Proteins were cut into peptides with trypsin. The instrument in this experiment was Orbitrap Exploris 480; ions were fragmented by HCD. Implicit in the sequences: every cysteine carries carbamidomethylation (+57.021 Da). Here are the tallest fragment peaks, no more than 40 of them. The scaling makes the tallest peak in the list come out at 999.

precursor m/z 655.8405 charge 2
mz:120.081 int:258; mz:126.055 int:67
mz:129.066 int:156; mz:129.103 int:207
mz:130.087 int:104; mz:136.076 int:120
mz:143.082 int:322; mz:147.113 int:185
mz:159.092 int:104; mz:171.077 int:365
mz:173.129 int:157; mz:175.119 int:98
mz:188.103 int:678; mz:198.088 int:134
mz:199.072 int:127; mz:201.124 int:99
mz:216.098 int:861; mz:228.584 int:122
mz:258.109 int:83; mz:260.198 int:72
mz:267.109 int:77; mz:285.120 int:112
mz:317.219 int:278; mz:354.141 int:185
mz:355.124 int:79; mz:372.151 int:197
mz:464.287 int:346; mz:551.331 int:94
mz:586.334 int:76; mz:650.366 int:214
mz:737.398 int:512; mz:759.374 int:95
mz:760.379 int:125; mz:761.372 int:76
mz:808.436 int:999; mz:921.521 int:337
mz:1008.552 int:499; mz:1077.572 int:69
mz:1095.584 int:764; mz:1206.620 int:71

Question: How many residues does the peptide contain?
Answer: 12 residues long.

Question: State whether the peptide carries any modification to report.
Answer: Negative.

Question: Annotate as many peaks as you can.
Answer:
ion	m/z
y1 +K	147.11
y2 +L	260.20
y3 +G	317.22
y4 +F	464.29
y5 +W	650.37
y6 +S	737.40
y7 +A	808.44
y8 +I	921.52
y9 +S	1008.55
y10 +S	1095.58
b2 +NT	216.10
y1-H2O	129.10
y1-NH3	130.09
y10-H2O	1077.57
b2-H2O	198.09
b2-NH3	199.07
b3-H2O	285.12
b4-H2O	372.15
a2	188.10
internal-SI-CO	173.13
internal-SI	201.12
F immonium	120.08
W immonium	159.09

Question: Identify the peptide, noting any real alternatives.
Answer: NTSSIASWFGLK (firm)

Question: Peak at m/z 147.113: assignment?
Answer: At m/z 147.113: y1, corresponding to the last residue (K), charge 1+.

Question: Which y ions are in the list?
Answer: y1, y2, y3, y4, y5, y6, y7, y8, y9 and y10.

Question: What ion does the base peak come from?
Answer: The m/z 808.436 peak is y7, meaning the last 7 residues (ASWFGLK), charge 1+.